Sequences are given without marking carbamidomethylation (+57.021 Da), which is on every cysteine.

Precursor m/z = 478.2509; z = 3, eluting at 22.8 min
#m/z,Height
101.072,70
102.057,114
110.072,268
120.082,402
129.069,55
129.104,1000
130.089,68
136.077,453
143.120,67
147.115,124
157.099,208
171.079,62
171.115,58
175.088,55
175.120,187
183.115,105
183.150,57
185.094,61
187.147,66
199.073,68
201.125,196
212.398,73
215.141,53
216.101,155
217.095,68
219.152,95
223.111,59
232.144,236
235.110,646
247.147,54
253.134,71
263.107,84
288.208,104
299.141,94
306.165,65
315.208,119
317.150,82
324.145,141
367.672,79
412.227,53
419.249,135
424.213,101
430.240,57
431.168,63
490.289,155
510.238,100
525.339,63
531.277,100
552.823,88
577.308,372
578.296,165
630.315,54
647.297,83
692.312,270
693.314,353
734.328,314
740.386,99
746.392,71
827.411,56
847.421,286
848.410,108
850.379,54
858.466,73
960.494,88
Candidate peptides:
1) GVTNTIISHYDGR: 0.99
Modifications: none
Calculated mass: 1431.7106 Da
Precursor error: +14.1 ppm
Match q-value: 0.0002
Protein: 28S rRNA (cytosine(4447)-C(5))-methyltransferase (NOP2, P46087)
Organism: Homo sapiens
Precursor neutral mass: 1431.731 Da
Order not shown by the fragments: G1-V2, T3-N4, Y10-D11
Peak assignments:
mz,ion
110.072,H immonium
129.104,a2
136.077,Y immonium
157.099,b2
175.120,y1
232.144,y2
299.141,TNT-H2O internal
317.150,TNT internal
324.145,y5^2
367.672,y6^2
424.213,y7^2
510.238,y4
531.277,y9^2
630.315,y11-NH3^2
647.297,y5
734.328,y6
847.421,y7
960.494,y8

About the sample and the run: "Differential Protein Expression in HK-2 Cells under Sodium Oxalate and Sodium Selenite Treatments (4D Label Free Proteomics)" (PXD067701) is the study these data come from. Source species: Homo sapiens. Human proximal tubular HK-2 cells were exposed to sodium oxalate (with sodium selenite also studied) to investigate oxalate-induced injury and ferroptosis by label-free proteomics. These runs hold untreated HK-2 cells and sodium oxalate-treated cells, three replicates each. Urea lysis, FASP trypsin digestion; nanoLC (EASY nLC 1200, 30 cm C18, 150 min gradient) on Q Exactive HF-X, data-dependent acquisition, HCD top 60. Sample conditions: strain: HK-2; material: cells. The proteins were cleaved with trypsin. Which fragmentation method? HCD.